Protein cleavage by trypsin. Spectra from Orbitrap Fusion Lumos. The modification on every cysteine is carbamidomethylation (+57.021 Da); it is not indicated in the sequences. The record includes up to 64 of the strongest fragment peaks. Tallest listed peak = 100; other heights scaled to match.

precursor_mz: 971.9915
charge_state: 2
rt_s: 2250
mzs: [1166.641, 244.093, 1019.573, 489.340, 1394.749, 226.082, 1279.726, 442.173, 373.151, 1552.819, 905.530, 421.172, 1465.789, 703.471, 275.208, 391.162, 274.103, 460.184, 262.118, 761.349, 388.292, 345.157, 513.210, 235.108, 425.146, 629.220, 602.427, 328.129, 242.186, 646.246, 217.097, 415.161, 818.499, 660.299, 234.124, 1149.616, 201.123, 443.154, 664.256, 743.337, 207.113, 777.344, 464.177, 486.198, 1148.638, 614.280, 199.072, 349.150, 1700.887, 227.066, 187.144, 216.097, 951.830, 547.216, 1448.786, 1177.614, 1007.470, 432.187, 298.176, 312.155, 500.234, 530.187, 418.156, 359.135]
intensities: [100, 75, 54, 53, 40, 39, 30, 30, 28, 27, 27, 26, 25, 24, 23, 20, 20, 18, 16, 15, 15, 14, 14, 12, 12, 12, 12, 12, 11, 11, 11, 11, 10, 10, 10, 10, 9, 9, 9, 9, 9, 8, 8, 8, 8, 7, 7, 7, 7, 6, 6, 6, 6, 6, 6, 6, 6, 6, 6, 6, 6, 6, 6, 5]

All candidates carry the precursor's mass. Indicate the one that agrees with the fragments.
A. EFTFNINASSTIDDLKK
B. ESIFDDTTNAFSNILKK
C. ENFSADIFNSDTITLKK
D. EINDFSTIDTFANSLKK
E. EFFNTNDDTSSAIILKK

Answer: C (ENFSADIFNSDTITLKK). Matching b and y ions: 2 for A, 2 for B, 17 for C, 2 for D and 2 for E.

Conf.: very high, 99%
Fragment matches: y10 at 1166.641 | b2 at 244.093 | y9 at 1019.573 | y4 at 489.340 | y12 at 1394.749 | b2-H2O at 226.082 | y11 at 1279.726 | b3-H2O at 373.151 | y14 at 1552.819 | y8 at 905.530 | internal-FSAD at 421.172 | y13 at 1465.789 | y6 at 703.471 | y2 at 275.208 | b3 at 391.162 | internal-SAD at 274.103 | b4-H2O at 460.184 | internal-NF at 262.118 | y3 at 388.292 | internal-FS at 235.108 | y5 at 602.427 | internal-LK at 242.186 | b6-H2O at 646.246 | internal-FS-H2O at 217.097 | y7 at 818.499 | internal-NF-CO at 234.124 | y10-NH3 at 1149.616 | b6 at 664.256 | internal-FS-CO at 207.113 | b7 at 777.344 | internal-FNSD at 464.177 | y10-H2O at 1148.638 | internal-NFS at 349.150 | b2-NH3 at 227.066 | a2 at 216.097 | internal-NSDT at 418.156